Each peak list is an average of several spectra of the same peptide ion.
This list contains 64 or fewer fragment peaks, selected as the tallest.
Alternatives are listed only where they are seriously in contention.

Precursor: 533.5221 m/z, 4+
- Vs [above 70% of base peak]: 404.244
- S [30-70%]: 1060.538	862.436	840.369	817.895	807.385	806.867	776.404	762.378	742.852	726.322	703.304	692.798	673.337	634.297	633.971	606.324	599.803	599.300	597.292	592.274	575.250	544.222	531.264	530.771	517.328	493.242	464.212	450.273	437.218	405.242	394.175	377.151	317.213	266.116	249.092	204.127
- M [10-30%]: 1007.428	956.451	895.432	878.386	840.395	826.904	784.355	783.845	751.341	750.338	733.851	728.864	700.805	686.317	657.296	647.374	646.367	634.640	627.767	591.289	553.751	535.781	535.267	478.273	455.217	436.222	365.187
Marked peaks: 317.213 -> y3; 404.244 -> y4; 517.328 -> y5; 646.367 -> y6; 862.436 -> y8; 1060.538 -> y10; 530.771 -> y10++; 599.300 -> y11++; 762.378 -> y14++; 826.904 -> y15++; 895.432 -> y16++; 597.292 -> y16+++; 817.895 -> y15-H2O++; 464.212 -> int(PTQH); 544.222 -> int(PTSEE); 657.296 -> int(PTSEEL); 405.242 -> y4 M+1; 531.264 -> y10++ M+1; 599.803 -> y11++ M+1
Matches:
#1 LVQ(deam)HQ(deam)PTQHPTSEELSIGK, probability 0.75
#2 LVQHQ(deam)PTQ(deam)HPTSEELSIGK, probability 0.15
#3 LVQ(deam)HQPTQ(deam)HPTSEELSIGK, probability 0.05
Same sequence; the site is what is uncertain.

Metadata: This one is from Zea mays. Acquired with CID fragmentation.